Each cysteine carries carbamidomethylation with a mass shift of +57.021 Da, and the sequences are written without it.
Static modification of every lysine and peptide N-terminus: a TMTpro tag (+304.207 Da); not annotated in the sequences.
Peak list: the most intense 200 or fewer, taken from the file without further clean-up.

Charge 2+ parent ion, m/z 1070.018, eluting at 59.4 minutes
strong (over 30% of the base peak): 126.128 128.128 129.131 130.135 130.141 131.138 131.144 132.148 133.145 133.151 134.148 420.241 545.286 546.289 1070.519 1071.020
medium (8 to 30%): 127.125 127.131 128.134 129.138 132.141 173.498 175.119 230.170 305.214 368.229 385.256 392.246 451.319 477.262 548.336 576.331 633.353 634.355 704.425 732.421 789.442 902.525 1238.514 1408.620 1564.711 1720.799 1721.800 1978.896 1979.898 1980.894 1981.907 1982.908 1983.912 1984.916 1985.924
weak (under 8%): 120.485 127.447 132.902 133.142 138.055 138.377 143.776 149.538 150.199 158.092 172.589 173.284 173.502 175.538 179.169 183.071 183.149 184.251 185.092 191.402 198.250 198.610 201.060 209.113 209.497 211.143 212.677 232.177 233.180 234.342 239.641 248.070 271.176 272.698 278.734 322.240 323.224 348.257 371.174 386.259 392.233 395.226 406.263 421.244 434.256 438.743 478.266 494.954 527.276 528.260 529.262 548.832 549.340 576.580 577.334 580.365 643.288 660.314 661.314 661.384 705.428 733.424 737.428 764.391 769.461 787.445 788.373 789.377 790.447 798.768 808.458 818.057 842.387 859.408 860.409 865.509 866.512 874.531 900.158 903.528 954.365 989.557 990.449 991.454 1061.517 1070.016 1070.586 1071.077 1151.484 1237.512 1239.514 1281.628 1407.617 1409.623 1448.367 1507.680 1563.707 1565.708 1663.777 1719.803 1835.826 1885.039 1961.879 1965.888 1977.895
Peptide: DGVGVGISCMAQDCPLR
Assignment confidence: 99%
Other contenders: -
Mods: only the fixed ones
Formula: C81[13C]7H148N24[15N]2O29S3
Calculated monoisotopic mass: 2138.0243 Da
Intensity explained: 71%
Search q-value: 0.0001
Source protein: E3 ubiquitin-protein ligase ARIH2 (Arih2, A0A8I6A0Y1)
Location: 178-194
Protein's organism: Rattus norvegicus
Neutral mass: 2138.021 Da
Residues the ladder does not order: P15-L16
Fragment ions: reporter ion at 126.128, reporter ion at 127.125, reporter ion at 127.131, reporter ion at 128.128, reporter ion at 128.134, reporter ion at 129.131, reporter ion at 129.138, reporter ion at 130.135, reporter ion at 130.141, reporter ion at 131.138, reporter ion at 131.144, reporter ion at 132.141, reporter ion at 132.148, reporter ion at 133.142, reporter ion at 133.145, reporter ion at 133.151, reporter ion at 134.148, y(1)-NH3+ at 158.092, y(1)+ at 175.119, internal PL-CO at 183.149, internal PL at 211.143, internal SC at 248.070, y(2)-NH3+ at 271.176, whole tag at 305.214, y(3)-NH3+ at 368.229, internal CPL at 371.174, y(3)+ at 385.256, y(3)+ isotope at 386.259, a(1)+ at 392.246, b(1)+ at 420.241, b(1)+ isotope at 421.244, b(2)+ at 477.262, b(2)+ isotope at 478.266, y(4)-H2O+ at 527.276, y(4)-NH3+ at 528.260, y(4)-NH3+ isotope at 529.262, y(4)+ at 545.286, y(4)+ isotope at 546.289, a(3)+ at 548.336, a(3)+ isotope at 549.340, b(3)+ at 576.331, b(3)+ isotope at 577.334, b(4)+ at 633.353, b(4)+ isotope at 634.355, y(5)-NH3+ at 643.288, y(5)+ at 660.314, y(5)+ isotope at 661.314, a(5)+ at 704.425, a(5)+ isotope at 705.428, b(5)+ at 732.421, b(5)+ isotope at 733.424, y(6)+ at 788.373, y(6)+ isotope at 789.377, b(6)+ at 789.442, b(6)+ isotope at 790.447, y(7)-NH3+ at 842.387, y(7)+ at 859.408, y(7)+ isotope at 860.409, a(7)+ at 874.531, b(7)+ at 902.525, b(7)+ isotope at 903.528, b(8)+ at 989.557, y(8)+ at 990.449, precursor++ at 1070.016, y(10)+ at 1237.512, y(12)+ at 1407.617, y(14)+ at 1563.707, y(16)+ at 1719.803

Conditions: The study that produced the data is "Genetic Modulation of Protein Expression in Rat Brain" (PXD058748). This sample is of Rattus norvegicus origin. The sample: material: whole brain. The digest was prepared with trypsin. Fragment spectra were generated by HCD and measured on Orbitrap Fusion.